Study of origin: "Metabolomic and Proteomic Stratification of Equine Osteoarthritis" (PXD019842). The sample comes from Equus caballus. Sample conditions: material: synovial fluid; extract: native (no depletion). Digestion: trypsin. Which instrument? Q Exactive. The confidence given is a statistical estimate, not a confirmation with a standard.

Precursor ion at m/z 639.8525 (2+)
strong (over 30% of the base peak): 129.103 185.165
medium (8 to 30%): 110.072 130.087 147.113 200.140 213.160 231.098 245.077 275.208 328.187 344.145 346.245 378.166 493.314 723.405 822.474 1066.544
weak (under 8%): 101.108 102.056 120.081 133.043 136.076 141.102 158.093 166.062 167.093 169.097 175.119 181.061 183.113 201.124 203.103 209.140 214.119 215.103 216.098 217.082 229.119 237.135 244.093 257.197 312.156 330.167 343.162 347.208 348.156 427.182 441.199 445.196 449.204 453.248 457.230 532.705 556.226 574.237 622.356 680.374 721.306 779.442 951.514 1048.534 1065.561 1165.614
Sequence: LVN(+0.98)EVTEFAKK, near certain
Formula: C58H95N13O19
Error: +2.9 ppm
Explained intensity: 81%
Backbone bonds with an ion: 10 of 10
Protein match: Albumin (ALB, P35747)
Measured neutral mass: 1277.690 Da
Residues whose order the peaks leave open: none
Peak labels:
  101.11 imm K
  102.06 imm E
  120.08 imm F
  129.10 y1-H2O+
  130.09 y1-NH3+
  147.11 y1+
  183.11 int. VT-H2O
  185.17 a2+
  200.14 int. AK
  201.12 int. VT
  203.10 int. TE-CO
  213.16 b2+
  215.10 int. VN(+0.98)
  217.08 int. N(+0.98)E-CO
  229.12 int. EV
  231.10 int. TE
  245.08 int. N(+0.98)E
  257.20 y2-H2O+
  275.21 y2+
  312.16 int. EVT-H2O
  328.19 b3+
  330.17 int. EVT
  344.15 int. VN(+0.98)E
  346.25 y3+
  347.21 int. FAK
  348.16 int. EFA
  378.17 int. TEF
  445.20 int. N(+0.98)EVT
  449.20 int. TEFA
  457.23 b4+
  493.31 y4+
  622.36 y5+
  723.41 y6+
  822.47 y7+
  951.51 y8+
  1048.53 y9-H2O+
  1066.54 y9+
  1165.61 y10+